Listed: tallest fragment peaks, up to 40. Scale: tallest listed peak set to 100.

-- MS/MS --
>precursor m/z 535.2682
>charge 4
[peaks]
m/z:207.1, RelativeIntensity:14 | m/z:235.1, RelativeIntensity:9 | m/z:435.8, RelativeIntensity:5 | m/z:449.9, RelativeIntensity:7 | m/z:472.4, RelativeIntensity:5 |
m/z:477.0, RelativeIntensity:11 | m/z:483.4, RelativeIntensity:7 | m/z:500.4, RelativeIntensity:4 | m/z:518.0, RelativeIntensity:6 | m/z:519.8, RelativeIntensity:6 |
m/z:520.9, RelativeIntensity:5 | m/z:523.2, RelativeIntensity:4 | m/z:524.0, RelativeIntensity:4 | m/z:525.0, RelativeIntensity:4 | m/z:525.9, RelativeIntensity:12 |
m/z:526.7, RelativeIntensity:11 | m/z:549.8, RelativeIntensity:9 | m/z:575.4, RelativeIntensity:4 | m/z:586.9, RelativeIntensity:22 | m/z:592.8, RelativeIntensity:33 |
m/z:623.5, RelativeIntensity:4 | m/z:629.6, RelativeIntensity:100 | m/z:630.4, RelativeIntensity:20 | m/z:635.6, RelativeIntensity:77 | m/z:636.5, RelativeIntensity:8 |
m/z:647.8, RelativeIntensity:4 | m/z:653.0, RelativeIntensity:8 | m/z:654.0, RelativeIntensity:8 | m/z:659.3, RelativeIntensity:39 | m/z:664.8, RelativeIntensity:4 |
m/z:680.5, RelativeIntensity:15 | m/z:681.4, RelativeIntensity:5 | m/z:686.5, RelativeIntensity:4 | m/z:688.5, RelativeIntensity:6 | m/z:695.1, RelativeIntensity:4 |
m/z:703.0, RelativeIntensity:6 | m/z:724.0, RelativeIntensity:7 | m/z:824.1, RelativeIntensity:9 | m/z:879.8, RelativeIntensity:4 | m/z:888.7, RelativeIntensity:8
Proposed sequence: YAQESLAAHEPSSIEQHLK [very strong]
Calculated monoisotopic mass: 2137.0440 Da | Precursor mass error: -0.1 ppm | Neutral mass: 2137.044 Da
Interpreted peaks: 207.1 (a2+); 235.1 (b2+); 477.0 (y13-H2O+++ or b9-H2O++); 519.8 (y9++); 549.8 (y15+++); 586.9 (y16-H2O+++); 592.8 (y16+++); 635.6 (y17+++); 653.0 (y11++); 659.3 (y18+++); 686.5 (b13++); 688.5 (y12++); 724.0 (y13++); 824.1 (y15++); 888.7 (y16++)

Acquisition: Sample organism: Magallana gigas. Conditions of this sample: material: gill mitochondria; extract: phosphoprotein-enriched mitochondrial proteins. Digestion enzyme: trypsin. Fragment tolerance: 0.5 m/z.